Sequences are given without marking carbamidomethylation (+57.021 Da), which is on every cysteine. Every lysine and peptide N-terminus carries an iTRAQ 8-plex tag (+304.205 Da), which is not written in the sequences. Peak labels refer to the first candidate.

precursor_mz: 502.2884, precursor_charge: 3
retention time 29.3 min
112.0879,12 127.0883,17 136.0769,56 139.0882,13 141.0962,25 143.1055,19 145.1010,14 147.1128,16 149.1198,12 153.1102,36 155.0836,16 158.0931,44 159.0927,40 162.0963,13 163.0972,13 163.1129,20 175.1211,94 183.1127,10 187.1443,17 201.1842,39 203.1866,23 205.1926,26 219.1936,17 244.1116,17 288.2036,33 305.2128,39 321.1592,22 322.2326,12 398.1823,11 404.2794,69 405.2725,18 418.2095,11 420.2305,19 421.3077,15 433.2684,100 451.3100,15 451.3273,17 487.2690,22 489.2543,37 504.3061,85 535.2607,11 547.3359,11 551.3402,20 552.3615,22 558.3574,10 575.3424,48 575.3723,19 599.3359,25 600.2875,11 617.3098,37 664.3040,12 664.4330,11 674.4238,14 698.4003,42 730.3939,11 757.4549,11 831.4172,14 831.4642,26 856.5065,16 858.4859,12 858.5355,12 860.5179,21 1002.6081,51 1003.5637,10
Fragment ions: y1+ +R = 175.12, y4+ +AGW = 489.25, y5+ +Q = 617.31, y6+ +L = 730.39, b1+ +Q = 433.27, b2+ +A = 504.31, b3+ +A = 575.34, y1-NH3+ = 158.09, y5-NH3+ = 600.29, b5-H2O+ = 757.45, a1+ = 405.27, imm(R-NH3) = 112.09, imm(W) = 159.09, cleaved tag = 305.21
Assignment: QAAVTLQAGWR
How sure: very strong, 99%
Formula: C60[13C]7H109N20[15N]O18
Calculated monoisotopic mass: 1503.8465 Da
Error: -2.1 ppm
Intensity explained: 36%
Bonds covered: 7 of 10
Protein match: Myosin VIIB (MYO7B, A0ABI7YG53)
Protein positions: 788-798
Measured neutral mass: 1503.843 Da

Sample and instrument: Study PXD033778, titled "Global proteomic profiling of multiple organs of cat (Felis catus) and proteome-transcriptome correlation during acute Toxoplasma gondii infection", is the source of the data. The origin of the sample is Felis catus. Proteolytic enzyme: trypsin. Acquired on TripleTOF 5600.